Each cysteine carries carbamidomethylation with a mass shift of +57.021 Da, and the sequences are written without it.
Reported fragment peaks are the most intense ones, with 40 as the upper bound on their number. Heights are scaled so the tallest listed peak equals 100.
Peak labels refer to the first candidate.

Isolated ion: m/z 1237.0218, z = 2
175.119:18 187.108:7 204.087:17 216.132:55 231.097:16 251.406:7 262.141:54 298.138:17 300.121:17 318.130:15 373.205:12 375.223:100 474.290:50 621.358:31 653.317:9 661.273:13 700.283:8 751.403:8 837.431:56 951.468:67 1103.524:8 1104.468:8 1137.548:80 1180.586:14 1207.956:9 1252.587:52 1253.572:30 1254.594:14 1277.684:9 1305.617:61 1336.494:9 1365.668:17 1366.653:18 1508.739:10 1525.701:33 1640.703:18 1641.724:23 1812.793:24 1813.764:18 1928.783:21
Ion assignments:
- 262.14: y2 +DK
- 375.22: y3 +L
- 474.29: y4 +V
- 621.36: y5 +F
- 837.43: y7 +SE
- 951.47: y8 +N
- 1137.55: y9 +W
- 1252.59: y10 +D
- 1365.67: y11 +L
- 1525.70: y12 +C
- 1640.70: y13 +D
- 1812.79: y15 +GD
- 187.11: b2 +VS
- 661.27: b6
- 1336.49: b12
- 298.14: b3-H2O
- 700.28: b7-H2O
- 231.10: int(ET)
- 300.12: int(SET-H2O)
- 318.13: int(SET)
Best candidate: VSETEDGDDCLDWNSEFVLDK
Assignment confidence: 0.99
Chemical formula: C104H153N25O43S; Monoisotopic mass: 2472.0275 Da; Error: +0.6 ppm; Bonds covered: 13 of 20; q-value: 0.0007; Protein: Hyaluronan-binding protein 2-like isoform X1 (LOC141377165, A0AC58H4H8); Residues: 225-245; Organism: Danio rerio; Observed mass: 2472.029 Da; Residues the ladder does not order: V1-S2, E3-D6, G7-D8, S15-E16, D20-K21

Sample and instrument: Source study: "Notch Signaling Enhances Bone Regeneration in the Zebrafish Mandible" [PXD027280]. This one is from Danio rerio. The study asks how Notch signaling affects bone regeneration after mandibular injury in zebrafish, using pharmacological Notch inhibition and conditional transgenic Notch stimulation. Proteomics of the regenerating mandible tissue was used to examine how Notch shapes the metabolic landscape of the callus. Sample details: material: regenerating mandible tissue. The digest was prepared with trypsin. The instrument in this experiment was Q Exactive HF. Fragment m/z values are singly charged equivalents where a charge could be assigned, and as recorded otherwise.